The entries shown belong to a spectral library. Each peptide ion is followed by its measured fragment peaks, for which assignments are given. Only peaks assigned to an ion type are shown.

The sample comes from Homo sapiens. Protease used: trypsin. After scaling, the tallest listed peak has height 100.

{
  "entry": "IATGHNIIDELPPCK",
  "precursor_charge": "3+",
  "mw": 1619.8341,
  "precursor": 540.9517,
  "x": [914.460, 801.382, 754.388, 707.382, 594.303, 444.227, 185.128, 157.133, 147.113],
  "ab": [28, 25, 16, 24, 18, 100, 19, 28, 48],
  "ion": ["y8+", "y7+", "y14++", "b7+", "b6+", "y4+", "b2+", "a2+", "y1+"]
}
Certainty: high, 99%

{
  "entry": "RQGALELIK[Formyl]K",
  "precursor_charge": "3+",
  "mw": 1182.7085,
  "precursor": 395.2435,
  "x": [658.414, 655.352, 640.404, 627.359, 529.372, 526.310, 498.315, 416.287, 413.225, 385.228, 342.190, 303.203, 147.113],
  "ab": [21, 47, 15, 13, 27, 50, 28, 35, 100, 35, 35, 69, 35],
  "ion": ["y5+", "b6+", "y5-H2O+", "a6+", "y4+", "b5+", "a5+", "y3+", "b4+", "a4+", "b3+", "y2+", "y1+"]
}
Certainty: fairly high, 90%

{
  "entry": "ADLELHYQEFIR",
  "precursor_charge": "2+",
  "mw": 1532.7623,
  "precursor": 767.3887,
  "x": [1533.764, 1347.710, 1246.582, 1234.620, 1216.608, 1105.578, 1099.508, 992.493, 975.471, 970.468, 855.436, 842.398, 731.869, 692.373, 679.341, 675.351, 651.346, 564.315, 542.280, 435.271, 429.197, 411.185, 401.202, 358.161, 300.155, 251.150, 243.134, 215.139, 187.071, 175.119],
  "ab": [46, 14, 2, 16, 8, 39, 2, 100, 4, 2, 56, 3, 2, 17, 8, 2, 5, 4, 4, 5, 13, 3, 4, 3, 11, 4, 7, 3, 3, 11],
  "ion": ["precursor+", "y10+", "b10+", "y9+", "y9-H2O+", "y8+", "b9+", "y7+", "y7-NH3+", "b8+", "y6+", "b7+", "y11++", "y5+", "b6+", "y5-NH3+", "a6+", "y4+", "b5+", "y3+", "b4+", "b4-H2O+", "a4+", "internal DLE", "b3+", "internal LH", "internal LE", "internal LE-CO", "b2+", "y1+"]
}
Certainty: high, 99%

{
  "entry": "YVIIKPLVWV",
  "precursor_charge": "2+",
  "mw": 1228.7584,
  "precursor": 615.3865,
  "x": [967.633, 926.611, 854.552, 827.540, 741.467, 613.372, 496.294, 489.305, 438.308, 376.223, 339.240, 310.212, 304.166, 286.155, 263.139, 242.186, 235.144, 227.177, 211.144, 199.181, 183.149, 159.092],
  "ab": [22, 20, 10, 5, 19, 35, 14, 4, 27, 23, 6, 31, 23, 6, 56, 6, 100, 4, 17, 10, 7, 85],
  "ion": ["y8+", "b8+", "y7+", "b7+", "y6+", "y5+", "internal PLVW", "b4+", "internal KPLV", "b3+", "internal IKP", "internal PLV", "y2+", "y2-H2O+", "b2+", "internal IK", "a2+", "internal II", "internal PL", "internal II-CO", "internal PL-CO", "imm. W"]
}
Certainty: high, 99%